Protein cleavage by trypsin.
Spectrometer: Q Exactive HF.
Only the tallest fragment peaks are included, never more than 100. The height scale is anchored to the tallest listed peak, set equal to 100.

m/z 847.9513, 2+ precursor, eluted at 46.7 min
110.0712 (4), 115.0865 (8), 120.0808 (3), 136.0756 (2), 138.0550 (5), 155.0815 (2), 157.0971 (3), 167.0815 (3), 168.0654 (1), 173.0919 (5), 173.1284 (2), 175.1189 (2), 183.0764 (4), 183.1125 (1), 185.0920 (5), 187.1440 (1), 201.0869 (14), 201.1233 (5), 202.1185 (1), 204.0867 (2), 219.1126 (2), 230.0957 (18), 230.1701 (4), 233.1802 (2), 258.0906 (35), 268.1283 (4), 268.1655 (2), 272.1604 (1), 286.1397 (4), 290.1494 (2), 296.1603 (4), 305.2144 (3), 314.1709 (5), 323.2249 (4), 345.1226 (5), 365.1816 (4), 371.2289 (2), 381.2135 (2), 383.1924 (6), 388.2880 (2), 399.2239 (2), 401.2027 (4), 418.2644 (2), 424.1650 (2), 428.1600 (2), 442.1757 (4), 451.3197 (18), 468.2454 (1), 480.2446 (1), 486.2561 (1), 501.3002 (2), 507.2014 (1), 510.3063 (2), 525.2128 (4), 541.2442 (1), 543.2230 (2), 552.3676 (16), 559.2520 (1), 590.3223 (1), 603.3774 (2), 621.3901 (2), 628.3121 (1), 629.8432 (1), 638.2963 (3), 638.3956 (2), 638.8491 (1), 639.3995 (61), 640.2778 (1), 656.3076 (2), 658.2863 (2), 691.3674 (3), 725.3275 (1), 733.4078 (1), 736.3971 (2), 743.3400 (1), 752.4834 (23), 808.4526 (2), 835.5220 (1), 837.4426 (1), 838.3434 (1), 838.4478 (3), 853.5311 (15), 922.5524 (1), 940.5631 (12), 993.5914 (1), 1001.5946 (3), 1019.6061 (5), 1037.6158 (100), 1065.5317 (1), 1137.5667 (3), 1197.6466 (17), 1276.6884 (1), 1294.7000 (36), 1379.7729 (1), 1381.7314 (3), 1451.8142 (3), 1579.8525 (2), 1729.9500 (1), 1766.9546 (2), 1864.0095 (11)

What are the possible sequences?
EALSPC(+57.02)PSTISTK(+304.21) - 99%

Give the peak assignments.
y7 = 1037.62, y3 = 639.40, y9 = 1294.70, int PC(+57.02) = 258.09, y4 = 752.48, int PC(+57.02)-CO = 230.10, y1 = 451.32, y8 = 1197.65, y2 = 552.37, y5 = 853.53, b2 = 201.09, y6 = 940.56, b4-H2O = 383.19, int LS = 201.12, b3 = 314.17, y7-H2O = 1019.61, int SPC(+57.02) = 345.12, a2 = 173.09, int SP = 185.09, int PST-H2O = 268.13, b2-H2O = 183.08, b3-H2O = 296.16, b4 = 401.20, int SPC(+57.02)P = 442.18, int PST = 286.14, intact tag = 305.21, int SP-CO = 157.10, y10 2+ = 691.37, int SP-H2O = 167.08, y10 = 1381.73, int LS-CO = 173.13, int PSTI = 399.22, y3-H2O = 621.39, int PC(+57.02)PST = 543.22, int PC(+57.02)PSTI = 656.31, b6 = 658.29, y7-H2O 2+ = 510.31, b6-H2O = 640.28, y5-H2O = 835.52, int ALS = 272.16, y6-H2O = 922.55, y9-H2O 2+ = 638.85, int LS-H2O = 183.11, y9-H2O = 1276.69, b5-H2O = 480.24, y8-H2O 2+ = 590.32, int PSTIS = 486.26

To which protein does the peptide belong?
Calmodulin-regulated spectrin-associated protein 2 (Camsap2, D4AEC2), residues 653 to 665.

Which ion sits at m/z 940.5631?
The signal at m/z 940.5631 is annotated y6: the last 6 residues (STISTK), charge 1+.

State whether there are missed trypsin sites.
No.